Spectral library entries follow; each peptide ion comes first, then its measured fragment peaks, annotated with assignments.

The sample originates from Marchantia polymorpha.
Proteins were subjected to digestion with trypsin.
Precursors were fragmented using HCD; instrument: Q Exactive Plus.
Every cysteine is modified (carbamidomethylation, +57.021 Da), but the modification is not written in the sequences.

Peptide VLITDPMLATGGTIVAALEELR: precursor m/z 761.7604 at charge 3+
- 100.057 (6)
- 104.052 (5) immonium M
- 120.080 (9)
- 136.075 (7)
- 171.111 (5) internal VA
- 175.118 (19) y1
- 185.163 (60) a2
- 187.143 (5) internal IT-CO
- 199.179 (5)
- 201.105 (5) internal PM-CO
- 213.158 (84) b2
- 215.138 (11) internal IT
- 216.097 (5) internal TGG
- 229.099 (7) internal PM
- 288.201 (18) y2
- 299.133 (6)
- 312.153 (5) internal ITD-H2O
- 326.241 (20) b3
- 330.162 (5) internal ITD
- 342.183 (9) internal PML
- 344.125 (5) internal DPM
- 413.217 (8) internal PMLA
- 417.243 (12) y3
- 477.767 (5)
- 483.253 (7)
- 524.304 (6) b5-H2O
- 542.314 (15) b5
- 546.284 (29) y4
- 547.796 (5)
- 558.252 (9)
- 600.330 (5)
- 626.828 (7)
- 629.291 (8)
- 635.831 (5)
- 659.369 (38) y5
- 671.343 (7)
- 683.371 (11)
- 711.345 (7)
- 730.405 (64) y6
- 770.411 (13) b7
- 801.441 (94) y7
- 824.424 (5)
- 825.423 (6)
- 862.470 (10) y17-H2O^2+
- 883.496 (12) b8
- 884.481 (4)
- 900.509 (100) y8
- 954.528 (13) b9
- 955.519 (5)
- 1013.594 (18) y9
- 1040.492 (8)
- 1055.569 (6) b10
- 1114.633 (6) y10
- 1171.650 (9) y11
- 1210.655 (6) y12-H2O
- 1228.680 (16) y12
- 1252.651 (13) b13-H2O
- 1270.659 (10) b13
- 1311.707 (8) y13-H2O
- 1329.719 (12) y13
- 1382.767 (11) y14-H2O
- 1383.733 (7) b14
- 1400.762 (10) y14
- 1401.747 (6)
Confidence: confident, 99%

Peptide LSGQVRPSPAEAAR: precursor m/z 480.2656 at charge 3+
- 101.071 (2) immonium Q
- 102.055 (3) immonium E
- 110.072 (6)
- 112.087 (3) immonium R-NH3
- 120.081 (4)
- 124.040 (2)
- 129.102 (13)
- 130.086 (3)
- 136.076 (4)
- 141.102 (2)
- 147.113 (10)
- 155.118 (2)
- 156.102 (2)
- 157.097 (2)
- 158.092 (3) y1-NH3
- 161.092 (3)
- 173.128 (14) a2
- 175.119 (14) y1
- 183.113 (3) b2-H2O
- 189.087 (3)
- 201.104 (2)
- 201.123 (76) b2
- 201.142 (2)
- 226.154 (4)
- 229.118 (18)
- 244.165 (20)
- 276.172 (2)
- 294.180 (6)
- 301.128 (2)
- 310.175 (4)
- 317.192 (6) y3
- 323.146 (2)
- 338.183 (2)
- 338.693 (2)
- 366.196 (7)
- 386.609 (2)
- 422.214 (5)
- 437.250 (7)
- 447.235 (4)
- 477.759 (3) y9^2+
- 518.274 (5)
- 527.295 (8) y10^2+
- 530.342 (5)
- 550.333 (7)
- 568.762 (3)
- 585.276 (5)
- 591.322 (5) y11^2+
- 614.320 (2) y6
- 615.290 (2)
- 619.833 (60) y12^2+
- 629.407 (2)
- 632.314 (14)
- 637.364 (3)
- 638.791 (7)
- 648.266 (2)
- 654.345 (7) y13-H2O^2+
- 663.349 (100) y13^2+
- 668.342 (5)
- 670.793 (6)
- 714.360 (8)
- 715.361 (19)
- 731.383 (35)
- 798.410 (9) y8
- 1136.504 (3)
Confidence: confident, 99%

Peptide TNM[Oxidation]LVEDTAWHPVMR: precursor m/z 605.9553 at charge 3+
- 102.055 (17) immonium E
- 104.053 (13) immonium M
- 110.071 (40) immonium H
- 120.081 (43)
- 129.066 (21)
- 129.102 (42)
- 130.086 (15)
- 136.075 (42)
- 146.059 (20)
- 147.112 (26)
- 159.076 (18)
- 159.091 (23) immonium W
- 169.060 (29)
- 174.054 (24)
- 175.119 (46) y1
- 185.164 (21)
- 191.081 (23)
- 197.128 (21)
- 199.071 (19) b2-NH3
- 199.107 (16)
- 199.180 (13)
- 201.123 (15)
- 215.138 (16)
- 216.097 (99) b2
- 227.102 (26)
- 233.128 (43)
- 254.113 (13)
- 261.123 (40)
- 262.118 (31)
- 345.223 (28)
- 347.138 (22)
- 360.191 (17)
- 363.132 (16) b3
- 441.760 (15)
- 454.275 (22)
- 460.250 (17)
- 474.250 (27)
- 474.752 (95)
- 502.279 (74) y4
- 518.275 (34)
- 520.263 (42) internal WHPV
- 555.763 (14)
- 556.768 (17) y9^2+
- 578.945 (13)
- 588.307 (20)
- 597.285 (24)
- 621.287 (31) y10^2+
- 629.290 (15)
- 639.338 (27) y5
- 655.335 (18)
- 670.823 (28) y11^2+
- 678.816 (31)
- 687.379 (21)
- 688.381 (30)
- 700.336 (18)
- 727.367 (19) y12^2+
- 800.876 (16) y13^2+
- 813.423 (22)
- 825.410 (20) y6
- 850.432 (13)
- 851.443 (27)
- 900.489 (33)
- 947.495 (28)
- 948.496 (100)
Confidence: confident, 99%

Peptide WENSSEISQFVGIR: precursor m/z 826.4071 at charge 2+
- 101.071 (7) immonium Q
- 102.055 (9) immonium E
- 110.072 (8)
- 120.081 (26) immonium F
- 129.102 (23)
- 130.065 (36)
- 130.086 (7)
- 132.080 (6)
- 136.075 (28)
- 147.112 (14)
- 159.091 (87) immonium W
- 170.059 (29)
- 171.111 (6) internal GI
- 171.149 (11)
- 173.128 (6) internal IS-CO
- 175.119 (41) y1
- 185.165 (9)
- 197.128 (6)
- 199.107 (6)
- 199.143 (19)
- 201.123 (9) internal IS
- 202.082 (11) internal NS
- 213.160 (11)
- 215.139 (7)
- 216.101 (36)
- 225.102 (10)
- 227.102 (10)
- 253.096 (8)
- 271.106 (11)
- 288.134 (29) a2
- 288.201 (12) y2
- 298.211 (7)
- 299.101 (18)
- 316.128 (49) b2
- 345.223 (44) y3
- 356.144 (7)
- 396.118 (8)
- 400.143 (7)
- 413.145 (11) b3-NH3
- 430.172 (9) b3
- 444.292 (16) y4
- 517.201 (6) b4
- 591.360 (22) y5
- 646.360 (6)
- 667.692 (10)
- 691.368 (13)
- 692.330 (7)
- 698.237 (8)
- 716.251 (6) b6-NH3
- 719.418 (18) y6
- 806.450 (100) y7
- 809.394 (7)
- 817.883 (6)
- 818.374 (6)
- 828.910 (9)
- 919.533 (53) y8
- 1001.031 (6)
- 1048.577 (35) y9
- 1135.609 (46) y10
- 1222.635 (39) y11
- 1319.643 (11)
- 1336.684 (69) y12
- 1448.699 (6) y13-NH3
- 1465.716 (16) y13
Confidence: confident, 99%

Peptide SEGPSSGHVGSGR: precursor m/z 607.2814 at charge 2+
- 101.161 (9)
- 110.071 (21) immonium H
- 118.386 (9)
- 153.708 (10)
- 161.609 (10)
- 167.055 (40)
- 175.119 (16) y1
- 209.142 (9)
- 217.080 (12) b2
- 221.084 (22)
- 225.042 (53)
- 237.134 (13)
- 239.094 (100)
- 295.103 (25)
- 299.061 (38)
- 348.791 (11)
- 355.073 (10)
- 376.190 (19) y4
- 421.957 (10)
- 470.735 (23) y10^2+
- 471.228 (10)
- 475.260 (11) y5
- 490.233 (15) y11-H2O^2+
- 494.235 (48)
- 499.241 (54) y11^2+
- 579.318 (12)
- 590.181 (12)
- 635.896 (12)
- 669.338 (22) y7
- 756.372 (16) y8
- 843.407 (10) y9
- 852.090 (10)
- 997.467 (10) y11
- 1070.465 (10)
Confidence: confident, 99%